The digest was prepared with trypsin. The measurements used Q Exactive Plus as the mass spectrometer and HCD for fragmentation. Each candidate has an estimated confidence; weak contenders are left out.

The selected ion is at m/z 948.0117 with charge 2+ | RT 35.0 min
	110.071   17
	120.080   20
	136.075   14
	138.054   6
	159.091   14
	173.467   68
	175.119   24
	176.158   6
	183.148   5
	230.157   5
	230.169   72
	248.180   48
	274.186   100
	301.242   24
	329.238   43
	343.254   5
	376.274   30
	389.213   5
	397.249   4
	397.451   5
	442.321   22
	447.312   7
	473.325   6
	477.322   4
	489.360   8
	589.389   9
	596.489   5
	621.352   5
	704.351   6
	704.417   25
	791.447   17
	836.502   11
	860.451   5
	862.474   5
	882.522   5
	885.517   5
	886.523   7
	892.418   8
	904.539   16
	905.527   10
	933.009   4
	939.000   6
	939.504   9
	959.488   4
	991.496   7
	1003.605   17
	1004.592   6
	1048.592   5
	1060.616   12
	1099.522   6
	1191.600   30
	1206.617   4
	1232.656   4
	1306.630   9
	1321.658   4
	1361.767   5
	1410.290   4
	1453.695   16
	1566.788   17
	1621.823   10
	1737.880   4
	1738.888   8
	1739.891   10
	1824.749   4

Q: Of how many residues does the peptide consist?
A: Peptide length = 15 residues.

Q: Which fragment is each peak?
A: y1 (175.12), y2 (274.19), y3 (389.21), y6 (704.35), y8 (892.42), y11 (1191.60), y12 (1306.63), y13 (1453.70), y14 (1566.79), b1 (329.24), b2 (442.32), b3 (589.39), b4 (704.42), b5 (791.45), b6 (904.54), b7 (1003.61), b8 (1060.62), b13 (1621.82), b6-H2O (886.52), a1 (301.24), p-H2O++ (939.00), p-NH3++ (939.50), F immonium (120.08), whole tag (230.17)

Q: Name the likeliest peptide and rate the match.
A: (tmt)-VIFDSIVGMSVEDVR 99%